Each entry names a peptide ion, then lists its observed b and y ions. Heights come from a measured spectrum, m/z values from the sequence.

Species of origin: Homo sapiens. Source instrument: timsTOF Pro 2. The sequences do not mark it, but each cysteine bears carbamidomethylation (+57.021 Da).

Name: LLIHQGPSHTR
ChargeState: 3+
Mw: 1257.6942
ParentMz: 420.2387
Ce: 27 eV
ions:
  - [276.167, 52, "y2"]
  - [413.226, 50, "y3"]
  - [460.228, 87, "y8++"]
  - [500.258, 47, "y4"]
  - [516.770, 100, "y9++"]
  - [573.312, 62, "y10++"]
  - [597.310, 49, "y5"]
  - [654.332, 37, "y6"]
  - [662.398, 49, "b6"]
  - [782.390, 70, "y7"]
  - [919.449, 17, "y8"]
  - [1032.533, 8, "y9"]

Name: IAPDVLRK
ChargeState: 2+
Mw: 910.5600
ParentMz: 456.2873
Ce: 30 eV
ions:
  - [303.214, 21, "y2"]
  - [416.298, 24, "y3"]
  - [515.366, 17, "y4"]
  - [630.393, 21, "y5"]
  - [727.446, 100, "y6"]
  - [798.483, 20, "y7"]

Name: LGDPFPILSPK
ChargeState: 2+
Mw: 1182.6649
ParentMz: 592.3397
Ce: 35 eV
ions:
  - [286.140, 76, "b3"]
  - [331.198, 100, "y3"]
  - [444.282, 61, "y4"]
  - [530.261, 82, "b5"]
  - [557.366, 63, "y5"]
  - [627.314, 69, "b6"]
  - [654.419, 62, "y6"]
  - [801.487, 61, "y7"]
  - [853.482, 9, "b8"]
  - [898.540, 52, "y8"]
  - [1013.567, 43, "y9"]
  - [1037.567, 79, "b10"]
  - [1070.588, 45, "y10"]

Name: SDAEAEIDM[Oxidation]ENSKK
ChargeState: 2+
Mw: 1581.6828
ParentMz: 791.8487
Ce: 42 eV
ions:
  - [203.066, 37, "b2"]
  - [274.103, 42, "b3"]
  - [275.208, 42, "y2"]
  - [403.146, 40, "b4"]
  - [474.183, 25, "b5"]
  - [603.226, 100, "b6"]
  - [605.325, 20, "y5"]
  - [716.310, 28, "b7"]
  - [752.361, 34, "y6"]
  - [867.388, 53, "y7"]
  - [980.472, 12, "y8"]
  - [1107.415, 18, "b10"]
  - [1109.514, 26, "y9"]
  - [1180.551, 41, "y10"]
  - [1309.594, 4, "y11"]
  - [1380.631, 29, "y12"]

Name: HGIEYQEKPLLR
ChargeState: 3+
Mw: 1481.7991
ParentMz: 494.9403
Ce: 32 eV
ions:
  - [249.674, 74, "y4++"]
  - [308.172, 51, "b3"]
  - [313.721, 100, "y5++"]
  - [401.287, 48, "y3"]
  - [437.214, 15, "b4"]
  - [498.340, 85, "y4"]
  - [523.803, 64, "y8++"]
  - [588.325, 41, "y9++"]
  - [600.278, 27, "b5"]
  - [626.435, 51, "y5"]
  - [673.377, 68, "y11++"]
  - [728.336, 28, "b6"]
  - [755.477, 41, "y6"]
  - [857.379, 37, "b7"]
  - [883.536, 28, "y7"]
  - [1046.599, 20, "y8"]
  - [1175.642, 25, "y9"]

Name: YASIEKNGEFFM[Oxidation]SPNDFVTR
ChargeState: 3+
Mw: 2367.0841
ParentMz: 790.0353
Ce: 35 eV
ions:
  - [375.235, 34, "y3"]
  - [424.717, 41, "y7++"]
  - [522.303, 36, "y4"]
  - [541.750, 41, "y9++"]
  - [643.806, 100, "b11++"]
  - [751.373, 30, "y6"]
  - [848.426, 16, "y7"]
  - [935.458, 28, "y8"]

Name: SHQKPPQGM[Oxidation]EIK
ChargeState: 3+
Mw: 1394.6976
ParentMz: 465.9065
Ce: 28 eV
ions:
  - [353.157, 43, "b3"]
  - [402.212, 84, "b7++"]
  - [409.707, 85, "y7++"]
  - [458.234, 100, "y8++"]
  - [568.761, 87, "b10++"]
  - [578.305, 63, "b5"]
  - [586.311, 70, "y10++"]
  - [593.296, 39, "y5"]
  - [675.357, 34, "b6"]
  - [721.355, 17, "y6"]
  - [818.408, 37, "y7"]
  - [915.460, 64, "y8"]
  - [1136.515, 52, "b10"]

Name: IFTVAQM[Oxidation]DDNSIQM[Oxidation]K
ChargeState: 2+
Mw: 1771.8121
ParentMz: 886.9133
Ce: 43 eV
ions:
  - [261.160, 73, "b2"]
  - [294.148, 95, "y2"]
  - [362.207, 37, "b3"]
  - [422.207, 100, "y3"]
  - [461.276, 51, "b4"]
  - [532.313, 43, "b5"]
  - [535.291, 16, "y4"]
  - [622.323, 41, "y5"]
  - [660.372, 34, "b6"]
  - [736.366, 46, "y6"]
  - [807.407, 51, "b7"]
  - [922.434, 31, "b8"]
  - [966.420, 55, "y8"]
  - [1037.461, 48, "b9"]
  - [1113.455, 65, "y9"]
  - [1238.536, 47, "b11"]
  - [1241.514, 50, "y10"]
  - [1312.551, 66, "y11"]
  - [1351.620, 52, "b12"]
  - [1411.619, 48, "y12"]
  - [1512.667, 47, "y13"]

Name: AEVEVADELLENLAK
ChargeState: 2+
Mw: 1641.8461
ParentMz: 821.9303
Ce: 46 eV
ions:
  - [218.150, 58, "y2"]
  - [300.155, 68, "b3"]
  - [331.234, 45, "y3"]
  - [429.198, 51, "b4"]
  - [445.277, 100, "y4"]
  - [528.266, 34, "b5"]
  - [574.320, 81, "y5"]
  - [599.304, 38, "b6"]
  - [687.404, 36, "y6"]
  - [714.330, 47, "b7"]
  - [800.488, 55, "y7"]
  - [843.373, 32, "b8"]
  - [929.530, 36, "y8"]
  - [956.457, 31, "b9"]
  - [1044.557, 33, "y9"]
  - [1069.541, 18, "b10"]
  - [1115.594, 61, "y10"]
  - [1214.663, 75, "y11"]
  - [1312.627, 17, "b12"]
  - [1343.705, 32, "y12"]
  - [1442.774, 12, "y13"]